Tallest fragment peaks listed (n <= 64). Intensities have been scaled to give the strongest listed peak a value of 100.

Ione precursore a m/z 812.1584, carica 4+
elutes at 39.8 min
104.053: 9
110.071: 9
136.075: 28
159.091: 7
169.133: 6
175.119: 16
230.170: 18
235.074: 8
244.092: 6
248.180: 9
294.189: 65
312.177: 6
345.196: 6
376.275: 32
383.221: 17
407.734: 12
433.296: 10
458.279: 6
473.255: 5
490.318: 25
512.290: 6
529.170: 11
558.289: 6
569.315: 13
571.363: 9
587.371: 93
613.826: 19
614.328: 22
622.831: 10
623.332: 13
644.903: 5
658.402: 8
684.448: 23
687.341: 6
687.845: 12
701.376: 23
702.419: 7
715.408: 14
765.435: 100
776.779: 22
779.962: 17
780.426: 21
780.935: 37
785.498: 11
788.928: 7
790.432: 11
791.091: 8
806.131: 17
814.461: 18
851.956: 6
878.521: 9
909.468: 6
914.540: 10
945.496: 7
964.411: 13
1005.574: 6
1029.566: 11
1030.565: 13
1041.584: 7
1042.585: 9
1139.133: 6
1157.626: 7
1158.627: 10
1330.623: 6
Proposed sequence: [TMT6plex]-NATGQIMTSYGTWIHGPNEDNAAPGGK[TMT6plex]
Certainty: 90%
Close rivals: none found
Modified residues: a TMT 6/10/11-plex tag on the N-terminus and a TMT 6/10/11-plex tag on K27; Calculated mass: 3244.5977 Da; Error: +2.1 ppm; Share of listed intensity explained: 35%; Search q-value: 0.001; Neutral mass: 3244.604 Da; Residues the ladder does not order: N1-Q5, T8-A22
Identified fragments:
ion	m/z
M immonium	104.053
H immonium	110.071
Y immonium	136.075
W immonium	159.091
cleaved tag	230.170
y4++	294.189
y1	376.275
y2	433.296
y3	490.318
y4	587.371
y5	658.402
b5	701.376
b6	814.461
b7	945.496

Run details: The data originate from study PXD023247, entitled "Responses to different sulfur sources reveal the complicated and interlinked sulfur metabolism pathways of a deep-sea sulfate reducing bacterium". The sample was prepared from Oceanidesulfovibrio marinus. Experimental condition: run type: fraction series; strain: CS1; material: cells. The peptides result from digestion with trypsin. Instrument: Q Exactive Plus, HCD.